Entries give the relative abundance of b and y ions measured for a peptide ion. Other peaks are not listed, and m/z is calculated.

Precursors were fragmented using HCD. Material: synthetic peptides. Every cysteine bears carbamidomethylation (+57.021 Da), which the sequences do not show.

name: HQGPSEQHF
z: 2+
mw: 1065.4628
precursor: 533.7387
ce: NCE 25
peak_list:
  266.125: 759  # b2
  303.145: 320  # y2
  323.146: 80  # b3
  431.204: 80  # y3
  451.199: 809  # b8++
  465.209: 190  # y8++
  636.274: 210  # b6
  744.331: 120  # y6
  764.332: 529  # b7
  801.353: 999  # y7
  929.411: 190  # y8

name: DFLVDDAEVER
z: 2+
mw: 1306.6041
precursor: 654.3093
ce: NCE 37
peak_list:
  175.119: 350  # y1
  263.103: 999  # b2
  304.162: 60  # y2
  376.187: 160  # b3
  403.230: 160  # y3
  532.273: 70  # y4
  603.310: 569  # y5
  718.337: 380  # y6
  833.364: 759  # y7
  932.432: 679  # y8
  1045.516: 200  # y9

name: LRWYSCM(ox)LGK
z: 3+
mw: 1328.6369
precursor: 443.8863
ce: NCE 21
peak_list:
  147.113: 110  # y1
  204.134: 330  # y2
  228.640: 20  # b3++
  232.631: 20  # y4++
  270.192: 150  # b2
  310.171: 50  # b4++
  312.646: 240  # y5++
  317.218: 280  # y3
  353.687: 410  # b5++
  356.162: 360  # y6++
  433.703: 80  # b6++
  437.694: 100  # y7++
  456.272: 180  # b3
  464.254: 470  # y4
  507.220: 190  # b7++
  530.733: 70  # y8++
  563.762: 40  # b8++
  592.273: 30  # b9++
  608.784: 280  # y9++
  619.335: 609  # b4
  624.284: 999  # y5
  706.367: 240  # b5
  711.316: 969  # y6
  866.398: 80  # b6
  874.380: 30  # y7
  1013.433: 30  # b7

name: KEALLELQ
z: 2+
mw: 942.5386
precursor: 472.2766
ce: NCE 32
peak_list:
  147.076: 999  # y1
  258.145: 70  # b2
  260.160: 280  # y2
  329.182: 50  # b3
  442.266: 140  # b4
  555.350: 170  # b5
  684.393: 350  # b6
  797.477: 110  # b7

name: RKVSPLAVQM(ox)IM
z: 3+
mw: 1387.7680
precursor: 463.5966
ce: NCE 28
peak_list:
  150.058: 370  # y1
  263.142: 150  # y2
  284.682: 20  # b5++
  341.224: 70  # b6++
  376.742: 200  # b7++
  384.272: 20  # b3
  410.178: 20  # y3
  426.277: 480  # b8++
  471.304: 40  # b4
  490.306: 999  # b9++
  563.824: 679  # b10++
  620.366: 80  # b11++
  681.441: 30  # b6
  752.478: 60  # b7
  851.546: 80  # b8
  979.605: 40  # b9
  1126.640: 20  # b10

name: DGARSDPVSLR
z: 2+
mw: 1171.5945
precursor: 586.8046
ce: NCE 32
peak_list:
  173.056: 20  # b2
  175.119: 120  # y1
  244.093: 20  # b3
  288.203: 10  # y2
  375.235: 20  # y3
  400.194: 20  # b4
  487.226: 150  # b5
  529.291: 999  # y10++
  571.356: 739  # y5
  602.253: 519  # b6
  686.383: 20  # y6
  773.415: 70  # y7
  798.374: 40  # b8
  885.406: 40  # b9
  998.490: 30  # b10

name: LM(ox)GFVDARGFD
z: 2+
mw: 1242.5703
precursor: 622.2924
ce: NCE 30
peak_list:
  261.127: 250  # b2
  318.148: 140  # b3
  465.217: 50  # b4
  482.239: 10  # b9++
  494.236: 30  # y4
  565.273: 300  # y5
  565.750: 80  # y10++
  679.312: 10  # b6
  680.300: 320  # y6
  779.368: 340  # y7
  926.437: 120  # y8
  983.458: 999  # y9
  1130.494: 60  # y10

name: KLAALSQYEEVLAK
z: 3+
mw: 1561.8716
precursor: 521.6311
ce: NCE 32
peak_list:
  147.113: 244  # y1
  218.150: 512  # y2
  242.186: 49  # b2
  249.176: 24  # b5++
  292.692: 61  # b6++
  313.223: 122  # b3
  331.234: 548  # y3
  384.261: 646  # b4
  426.229: 110  # y7++
  430.302: 341  # y4
  438.253: 12  # b8++
  497.345: 975  # b5
  559.345: 682  # y5
  584.377: 305  # b6
  688.388: 999  # y6
  712.435: 560  # b7
  851.451: 914  # y7
  875.499: 73  # b8
  979.509: 49  # y8
  1004.541: 24  # b9
  1066.542: 24  # y9
  1133.584: 49  # b10
  1232.652: 12  # b11

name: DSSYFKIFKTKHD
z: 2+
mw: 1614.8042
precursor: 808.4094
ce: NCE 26
peak_list:
  203.066: 20  # b2
  271.104: 999  # y2
  290.098: 50  # b3
  399.199: 100  # y3
  453.162: 120  # b4
  500.246: 150  # y4
  508.798: 40  # y8++
  582.332: 130  # y9++
  600.230: 130  # b5
  628.341: 130  # y5
  663.864: 100  # y10++
  673.361: 120  # b11++
  707.380: 140  # y11++
  728.325: 40  # b6
  741.891: 619  # b12++
  750.896: 739  # y12++
  775.410: 350  # y6
  841.409: 270  # b7
  888.494: 240  # y7
  988.477: 110  # b8
  1016.589: 170  # y8
  1116.572: 70  # b9
  1163.657: 100  # y9
  1217.620: 60  # b10
  1345.715: 160  # b11

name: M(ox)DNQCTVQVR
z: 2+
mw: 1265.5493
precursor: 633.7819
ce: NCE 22
peak_list:
  175.119: 490  # y1
  263.070: 420  # b2
  274.187: 420  # y2
  377.113: 230  # b3
  402.246: 999  # y3
  445.729: 40  # y7++
  501.314: 360  # y4
  502.751: 210  # y8++
  505.171: 410  # b4
  560.264: 20  # y9++
  602.362: 410  # y5
  665.202: 190  # b5
  762.393: 719  # y6
  766.249: 90  # b6
  865.318: 170  # b7
  890.451: 370  # y7
  993.376: 130  # b8
  1004.494: 280  # y8
  1092.445: 200  # b9
  1119.521: 80  # y9

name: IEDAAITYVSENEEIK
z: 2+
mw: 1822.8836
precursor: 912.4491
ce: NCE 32
peak_list:
  147.113: 90  # y1
  243.134: 320  # b2
  260.197: 110  # y2
  358.161: 549  # b3
  389.239: 100  # y3
  429.198: 230  # b4
  500.235: 460  # b5
  518.282: 110  # y4
  613.319: 40  # b6
  632.325: 290  # y5
  714.367: 20  # b7
  761.368: 160  # y6
  848.400: 629  # y7
  947.468: 430  # y8
  1110.531: 450  # y9
  1211.579: 999  # y10
  1324.663: 360  # y11
  1395.700: 160  # y12
  1466.737: 30  # y13
  1581.764: 70  # y14

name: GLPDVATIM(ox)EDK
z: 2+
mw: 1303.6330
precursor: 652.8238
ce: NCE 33
peak_list:
  147.113: 60  # y1
  171.113: 100  # b2
  262.140: 110  # y2
  268.166: 20  # b3
  383.193: 180  # b4
  391.182: 80  # y3
  482.261: 50  # b5
  538.218: 220  # y4
  553.298: 10  # b6
  567.771: 999  # y10++
  651.302: 170  # y5
  752.349: 440  # y6
  823.387: 669  # y7
  922.455: 410  # y8
  1037.482: 350  # y9
  1134.535: 200  # y10